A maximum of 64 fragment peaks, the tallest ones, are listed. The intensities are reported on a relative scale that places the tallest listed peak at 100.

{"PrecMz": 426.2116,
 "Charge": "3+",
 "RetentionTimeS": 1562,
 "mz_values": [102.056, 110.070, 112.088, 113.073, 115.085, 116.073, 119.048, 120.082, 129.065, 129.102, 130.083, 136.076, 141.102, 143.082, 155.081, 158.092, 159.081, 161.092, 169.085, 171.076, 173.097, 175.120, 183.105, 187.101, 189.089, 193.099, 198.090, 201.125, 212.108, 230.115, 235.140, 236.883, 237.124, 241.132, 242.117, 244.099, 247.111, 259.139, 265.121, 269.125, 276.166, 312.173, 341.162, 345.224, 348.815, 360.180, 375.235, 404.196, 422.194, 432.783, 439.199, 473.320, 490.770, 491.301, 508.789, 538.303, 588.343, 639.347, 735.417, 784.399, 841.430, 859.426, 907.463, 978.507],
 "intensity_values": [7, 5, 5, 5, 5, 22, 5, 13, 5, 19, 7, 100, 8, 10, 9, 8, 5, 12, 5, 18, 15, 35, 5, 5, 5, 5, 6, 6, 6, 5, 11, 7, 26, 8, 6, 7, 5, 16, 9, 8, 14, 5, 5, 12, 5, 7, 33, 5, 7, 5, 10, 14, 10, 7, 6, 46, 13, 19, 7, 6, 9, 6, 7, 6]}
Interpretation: STAGTGYTYVTR
Conf.: 0.99
Mods: none
Explained intensity: 53%
Bonds covered: 7 of 11
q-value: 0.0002
Source protein: Large ribosomal subunit protein bL33 (rpmG, Q8NS16)
Position in protein: 14-25
Precursor neutral mass: 1275.613 Da
Matched peaks:
| m/z | ion |
|---|---|
| 112.088 | R-NH3 immonium |
| 129.065 | AG internal |
| 136.076 | Y immonium |
| 158.092 | y1-NH3+ |
| 161.092 | a2+ |
| 171.076 | b2-H2O+ |
| 175.120 | y1+ |
| 189.089 | b2+ |
| 201.125 | VT internal |
| 230.115 | TAG internal |
| 237.124 | YT-CO internal |
| 242.117 | b3-H2O+ |
| 259.139 | y2-NH3+ |
| 265.121 | YT internal |
| 276.166 | y2+ |
| 375.235 | y3+ |
| 538.303 | y4+ |
| 639.347 | y5+ |
| 784.399 | y6-H2O+ |
| 841.430 | y7-H2O+ |
| 859.426 | y7+ |

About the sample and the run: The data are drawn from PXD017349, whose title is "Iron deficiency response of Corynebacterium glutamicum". The origin of the sample is Corynebacterium glutamicum ATCC 13032. Cleaved with trypsin. Spectrometer: TripleTOF 6600.